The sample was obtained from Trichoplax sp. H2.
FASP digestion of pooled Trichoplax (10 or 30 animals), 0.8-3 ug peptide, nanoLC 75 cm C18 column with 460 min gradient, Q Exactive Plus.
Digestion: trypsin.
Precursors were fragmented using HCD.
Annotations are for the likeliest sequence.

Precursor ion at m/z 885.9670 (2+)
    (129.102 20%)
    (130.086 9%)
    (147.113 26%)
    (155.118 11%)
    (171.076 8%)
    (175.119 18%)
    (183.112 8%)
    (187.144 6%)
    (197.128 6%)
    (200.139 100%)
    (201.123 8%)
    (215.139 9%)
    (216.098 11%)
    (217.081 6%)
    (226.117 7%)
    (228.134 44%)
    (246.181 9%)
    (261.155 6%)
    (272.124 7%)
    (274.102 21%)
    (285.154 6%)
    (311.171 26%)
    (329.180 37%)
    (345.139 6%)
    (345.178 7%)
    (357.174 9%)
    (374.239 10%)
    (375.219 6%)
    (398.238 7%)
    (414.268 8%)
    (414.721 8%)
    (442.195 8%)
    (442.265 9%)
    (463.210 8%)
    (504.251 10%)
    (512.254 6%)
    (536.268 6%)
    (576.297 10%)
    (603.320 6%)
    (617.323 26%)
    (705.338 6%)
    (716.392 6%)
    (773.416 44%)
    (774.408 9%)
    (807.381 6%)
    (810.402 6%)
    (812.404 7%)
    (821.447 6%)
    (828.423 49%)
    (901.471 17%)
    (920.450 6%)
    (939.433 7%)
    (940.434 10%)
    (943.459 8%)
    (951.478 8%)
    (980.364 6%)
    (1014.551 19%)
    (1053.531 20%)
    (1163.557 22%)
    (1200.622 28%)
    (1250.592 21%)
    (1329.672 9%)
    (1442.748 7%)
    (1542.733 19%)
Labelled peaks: 147.113 [y1 +K], 374.239 [y3 +NL], 617.323 [y5 +NE], 716.392 [y6 +V], 773.416 [y7 +G], 901.471 [y8 +Q], 1014.551 [y9 +L], 1200.622 [y11 +GE], 1329.672 [y12 +E], 1442.748 [y13 +L], 215.139 [b2 +IT], 329.180 [b3 +N], 442.265 [b4 +L], 129.102 [y1-H2O], 130.086 [y1-NH3], 197.128 [b2-H2O], 311.171 [b3-H2O], 187.144 [a2], 414.268 [a4], 285.154 [internal QGV], 357.174 [internal NLE], 398.238 [internal LQGV]
Peptide: ITNLEGELQGVNENLK - secure, 99%
Modifications: none | Chemical formula: C75H127N21O28 | Calculated mass: 1769.9159 Da | Bonds covered: 11 of 15 | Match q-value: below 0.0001